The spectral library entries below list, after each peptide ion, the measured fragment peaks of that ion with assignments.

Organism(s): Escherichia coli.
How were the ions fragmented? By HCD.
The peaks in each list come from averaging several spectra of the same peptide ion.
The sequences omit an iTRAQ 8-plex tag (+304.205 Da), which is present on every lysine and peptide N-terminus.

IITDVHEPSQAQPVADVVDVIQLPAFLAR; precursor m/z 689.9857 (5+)
```text
674.406 [999] "y6"
451.321 [566]
255.088 [536]
101.072 [482] "immonium Q"
418.298 [468] "b1"
812.443 [452] "b12++"
169.135 [447]
175.121 [439] "y1"
259.095 [377]
110.073 [376] "immonium H"
219.195 [344]
383.195 [329] "internal-PVAD"
915.550 [326] "y8"
201.185 [305]
213.162 [295]
213.089 [286]
136.077 [285]
197.130 [273]
305.213 [253] "tag ion"
159.093 [249]
1112.640 [242] "b7"
787.488 [242] "y7"
104.054 [231]
712.894 [229] "b10++"
166.103 [226]
556.821 [224] "b7++"
696.363 [219]
261.103 [214]
748.409 [209] "b11++"
145.101 [207]
169.099 [198]
241.157 [184]
102.056 [176] "immonium E"
594.363 [174]
141.104 [167]
253.081 [165]
447.290 [156]
995.528 [151]
143.101 [151]
747.465 [149] "b4"
268.168 [143] "internal-PVA"
846.537 [143] "b5"
286.142 [141] "internal-VAD"
337.705 [137] "y6++"
217.137 [133]
882.443 [130]
187.109 [128]
769.351 [126]
1138.568 [126]
323.224 [125]
522.358 [124]
386.127 [124]
147.109 [121]
316.168 [119] "internal-PAF"
648.867 [116] "b9++"
904.510 [116]
1028.643 [116] "y9"
1126.561 [115]
492.297 [115] "b6++"
1003.538 [114] "b16++"
703.887 [114] "b10-H2O++"
676.404 [111]
242.152 [108]
130.066 [107]
```
Confidence: 99%

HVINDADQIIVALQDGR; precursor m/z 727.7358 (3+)
```text
232.142 [999] "y2"
442.264 [991]
758.420 [930] "y7"
871.505 [908] "y8"
659.352 [773] "y6"
535.284 [765] "b7++"
259.094 [718]
599.314 [666] "b8++"
101.072 [588] "immonium Q"
543.797 [547]
219.194 [485]
451.318 [465]
201.184 [465]
541.340 [450] "b2"
110.072 [398] "immonium H"
1069.561 [383] "b7"
323.221 [347]
136.077 [325]
221.639 [307] "b1++"
588.313 [304] "y5"
175.120 [281] "y1"
1197.623 [279] "b8"
477.770 [273] "b6++"
271.174 [269] "b2++"
442.752 [268]
305.211 [260] "tag ion"
654.426 [259] "b3"
166.103 [248]
244.094 [235] "internal-DQ"
145.101 [226]
984.591 [222] "y9"
508.331 [193]
147.109 [177]
475.227 [169] "y4"
185.166 [164] "internal-VI-CO"
163.099 [163]
414.276 [158] "a1"
143.101 [156]
158.093 [153] "y1-NH3"
384.738 [148] "b4++"
213.161 [139] "internal-VI"
395.232 [138]
205.192 [137]
203.185 [136]
585.320 [133]
223.202 [130]
139.087 [127]
883.497 [127] "b5"
102.056 [126]
443.274 [123]
418.297 [123]
149.117 [121]
404.281 [121]
230.078 [121] "internal-ND"
171.114 [119] "internal-VA"
141.103 [114]
163.112 [113]
242.151 [110] "internal-QI"
327.716 [109] "b3++"
301.115 [107] "internal-NDA"
159.093 [103]
221.195 [103]
284.198 [103] "internal-IVA"
416.143 [102] "internal-NDAD"
```
Confidence: 99%

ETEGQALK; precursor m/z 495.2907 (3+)
```text
451.317 [999] "y1"
201.184 [650]
219.194 [510]
434.254 [464] "b1"
564.402 [349] "y2"
166.103 [333]
102.056 [292] "immonium E"
205.191 [261]
664.345 [257] "b3"
849.420 [234] "b5"
186.088 [226]
203.184 [211]
223.202 [211]
535.303 [202] "b2"
323.222 [198]
517.291 [196] "b2-H2O"
305.211 [188] "tag ion"
145.101 [187]
110.072 [184]
163.099 [184]
147.109 [181]
153.109 [174]
101.072 [168] "immonium Q"
143.100 [165]
721.368 [157] "b4"
139.087 [154]
221.195 [153]
129.067 [147]
149.117 [143]
635.441 [142] "y3"
163.112 [136]
175.120 [132]
145.110 [115]
165.118 [112]
157.098 [108]
141.103 [106]
323.670 [101]
169.061 [100]
157.134 [97]
141.094 [94]
920.466 [93] "b6"
738.394 [91]
374.233 [89]
161.111 [89]
129.103 [88]
255.147 [85]
160.088 [76]
159.105 [75]
440.282 [74]
272.173 [71]
231.099 [69]
215.122 [68]
821.426 [64] "a5"
130.087 [63]
143.110 [63]
162.096 [62]
212.104 [60]
450.315 [57]
130.051 [56]
158.082 [55]
213.088 [54]
646.334 [52] "b3-H2O"
406.255 [51] "a1"
259.149 [50]
```
Confidence: 99%

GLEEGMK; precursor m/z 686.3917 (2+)
```text
201.185 [999]
166.103 [877]
219.195 [696]
1067.575 [608]
205.191 [440]
362.233 [437] "b1"
163.099 [435]
203.185 [392]
451.317 [372] "y1"
165.118 [288]
221.195 [286]
323.221 [274]
145.100 [271]
143.101 [267]
147.109 [258]
305.211 [247] "tag ion"
475.317 [228] "b2"
139.087 [221]
145.110 [220]
149.117 [214]
447.323 [212] "a2"
158.082 [208]
223.202 [207]
1153.585 [206]
604.359 [202] "b3"
163.112 [200]
361.029 [197]
141.103 [187]
160.089 [176]
136.062 [167]
175.120 [165]
639.380 [163] "y3"
110.072 [160]
161.111 [158]
159.105 [157]
790.422 [150] "b5"
188.111 [145]
162.096 [145]
360.031 [142]
921.460 [140] "b6"
141.094 [139]
359.031 [132]
733.404 [82] "b4"
202.184 [69]
157.098 [68]
1223.657 [62]
768.414 [62] "y4"
893.457 [60] "a6"
576.377 [59]
1049.544 [58]
177.118 [55]
849.379 [54]
239.098 [53]
897.471 [53] "y5"
1205.633 [53]
294.691 [52]
225.045 [45]
1211.642 [45]
1012.771 [44]
303.197 [44]
220.195 [43]
101.089 [42]
308.091 [42]
176.116 [41]
```
Confidence: 99%

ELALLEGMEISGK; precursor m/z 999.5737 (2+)
```text
434.254 [999] "b1"
618.377 [823] "b3"
201.184 [673]
731.462 [603] "b4"
219.194 [466]
595.372 [331] "y3"
844.542 [285] "b5"
145.101 [245]
1693.947 [241]
508.340 [228] "y2"
973.591 [223] "b6"
1025.556 [208] "y7"
451.319 [201] "y1"
305.210 [198] "tag ion"
1154.604 [176] "y8"
205.191 [175]
1290.688 [173] "b9"
147.109 [169]
143.100 [168]
1030.607 [152] "b7"
1267.682 [147] "y9"
203.184 [138]
1380.764 [125] "y10"
519.342 [120] "a2"
548.341 [115]
223.202 [114]
149.117 [114]
708.456 [111] "y4"
141.103 [108]
163.112 [103]
139.087 [101]
221.195 [100]
1451.800 [97] "y11"
1695.918 [93]
1564.884 [93] "y12"
590.384 [90] "a3"
145.110 [86]
166.102 [86]
377.186 [84]
406.256 [83] "a1"
165.119 [72]
143.111 [68]
1403.780 [67] "b10"
837.494 [67] "y5"
703.463 [62] "a4"
104.053 [58] "immonium M"
188.111 [52]
433.254 [51]
1031.627 [50] "b7 isotope"
359.177 [49]
161.111 [49]
163.099 [47]
259.094 [45]
102.056 [44] "immonium E"
157.098 [44]
968.542 [43] "y6"
1779.944 [42]
136.076 [40]
110.072 [30]
175.120 [30]
159.105 [30]
323.220 [28]
```
Confidence: 99%

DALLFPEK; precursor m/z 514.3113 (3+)
```text
604.359 [999] "b3"
491.275 [837] "b2"
451.317 [711] "y1"
677.412 [521] "y3"
717.444 [466] "b4"
420.239 [442] "b1"
339.209 [440] "y3++"
201.184 [389]
219.194 [348]
166.102 [323]
580.360 [316] "y2"
259.094 [305]
229.101 [266]
199.108 [257] "internal-PE-CO"
576.366 [234] "a3"
103.055 [179]
305.211 [172] "tag ion"
227.102 [152] "internal-PE"
433.268 [150]
205.191 [142]
145.100 [142]
147.109 [139]
338.160 [139]
153.108 [126]
143.100 [119]
102.056 [118] "immonium E"
221.195 [115]
149.117 [113]
223.202 [112]
203.184 [111]
412.243 [110]
163.098 [109]
463.279 [105] "a2"
141.103 [101]
104.053 [95]
257.095 [89]
143.118 [88]
562.348 [83] "y2-H2O"
139.087 [78]
157.098 [78]
546.353 [77]
169.098 [75]
313.122 [73]
603.359 [69]
165.118 [68]
136.076 [67]
163.111 [67]
312.180 [66]
101.072 [66]
240.134 [66]
689.445 [65] "a4"
175.120 [64]
145.110 [62]
129.103 [62]
185.092 [59]
141.093 [59]
167.082 [56]
566.314 [54]
110.072 [53]
158.081 [51]
330.204 [50] "y3-H2O++"
213.087 [49]
197.128 [49]
824.482 [49] "y4"
```
Confidence: 99%